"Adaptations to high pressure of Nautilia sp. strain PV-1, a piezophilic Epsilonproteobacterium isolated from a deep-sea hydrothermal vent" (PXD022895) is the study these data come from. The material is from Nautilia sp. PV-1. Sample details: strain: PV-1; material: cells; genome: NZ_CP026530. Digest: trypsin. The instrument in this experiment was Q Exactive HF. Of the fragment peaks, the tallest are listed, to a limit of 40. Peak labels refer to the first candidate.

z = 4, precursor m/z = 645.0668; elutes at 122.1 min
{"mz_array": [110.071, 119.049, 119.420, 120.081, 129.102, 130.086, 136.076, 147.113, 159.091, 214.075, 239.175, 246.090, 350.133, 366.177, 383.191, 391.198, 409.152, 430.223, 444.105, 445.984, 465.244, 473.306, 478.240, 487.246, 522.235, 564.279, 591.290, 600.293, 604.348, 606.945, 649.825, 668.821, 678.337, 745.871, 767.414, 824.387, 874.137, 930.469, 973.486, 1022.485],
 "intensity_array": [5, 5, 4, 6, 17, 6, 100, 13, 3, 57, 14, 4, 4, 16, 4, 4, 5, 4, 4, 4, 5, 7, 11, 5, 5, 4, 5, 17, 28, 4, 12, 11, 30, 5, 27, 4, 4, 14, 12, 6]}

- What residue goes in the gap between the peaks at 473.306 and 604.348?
  The observed gap, 131.042, agrees with the residue mass of methionine (M), 131.040.

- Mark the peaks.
  y1 +K (147.113), y4 +NIV (473.306), y5 +M (604.348), y6 +Y (767.414), y7 +Y (930.469), b3 +EVH (366.177), b4 +V (465.244), b8²⁺ (430.223), b9 +N (973.486), b9²⁺ (487.246), b11²⁺ +PE (600.293), b12²⁺ +V (649.825), b13²⁺ +G (678.337), b15²⁺ +YE (824.387), y1-H2O (129.102), y1-NH3 (130.086), b9-H2O²⁺ (478.240), b11-H2O²⁺ (591.290), internal MN (246.090), internal GYE (350.133), internal PEVG (383.191), internal YMN (409.152), internal YMNI (522.235), imm. H (110.071), imm. Y (136.076)

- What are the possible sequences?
  * EVHVVSAHNPEVGYEYYMNIVK (prob. 99%)

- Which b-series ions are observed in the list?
  b3, b4, b8, b9, b11, b12, b13 and b15.

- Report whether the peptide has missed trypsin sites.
  Missed sites: 0.

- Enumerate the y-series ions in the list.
  y1, y4, y5, y6 and y7.